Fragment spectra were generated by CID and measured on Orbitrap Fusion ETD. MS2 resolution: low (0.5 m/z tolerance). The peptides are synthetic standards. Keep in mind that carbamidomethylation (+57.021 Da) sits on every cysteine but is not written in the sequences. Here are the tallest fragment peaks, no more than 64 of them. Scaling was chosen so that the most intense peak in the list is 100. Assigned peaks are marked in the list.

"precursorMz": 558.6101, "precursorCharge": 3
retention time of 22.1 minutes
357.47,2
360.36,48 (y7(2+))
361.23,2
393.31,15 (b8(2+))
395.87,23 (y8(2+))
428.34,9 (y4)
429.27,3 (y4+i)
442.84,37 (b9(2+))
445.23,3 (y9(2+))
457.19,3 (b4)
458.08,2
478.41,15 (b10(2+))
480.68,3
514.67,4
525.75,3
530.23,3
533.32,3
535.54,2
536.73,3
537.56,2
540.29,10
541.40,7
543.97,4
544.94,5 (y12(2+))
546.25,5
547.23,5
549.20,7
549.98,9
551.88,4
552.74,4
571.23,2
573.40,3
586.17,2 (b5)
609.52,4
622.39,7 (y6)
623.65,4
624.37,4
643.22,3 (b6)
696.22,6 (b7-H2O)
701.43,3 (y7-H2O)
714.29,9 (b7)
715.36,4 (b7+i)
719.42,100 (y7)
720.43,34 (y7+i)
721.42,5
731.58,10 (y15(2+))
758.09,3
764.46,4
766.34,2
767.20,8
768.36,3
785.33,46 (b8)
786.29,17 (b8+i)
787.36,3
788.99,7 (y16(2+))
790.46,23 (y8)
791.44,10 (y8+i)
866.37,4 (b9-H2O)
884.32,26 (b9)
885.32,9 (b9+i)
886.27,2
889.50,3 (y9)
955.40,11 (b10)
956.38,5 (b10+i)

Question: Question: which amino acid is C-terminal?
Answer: Lysine [K].

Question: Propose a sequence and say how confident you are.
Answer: PDDEEGAAVAPGHPLAK - confident

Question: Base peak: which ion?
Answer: Ion: y7. m/z: 719.42. Corresponds to the last 7 residues (PGHPLAK), charge 1+.

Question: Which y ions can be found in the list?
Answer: y4, y6, y7, y8, y9, y12, y15 and y16.

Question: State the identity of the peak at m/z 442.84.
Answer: The ion observed at m/z 442.84 is b9(2+). It represents the first 9 residues (PDDEEGAAV), charge 2+.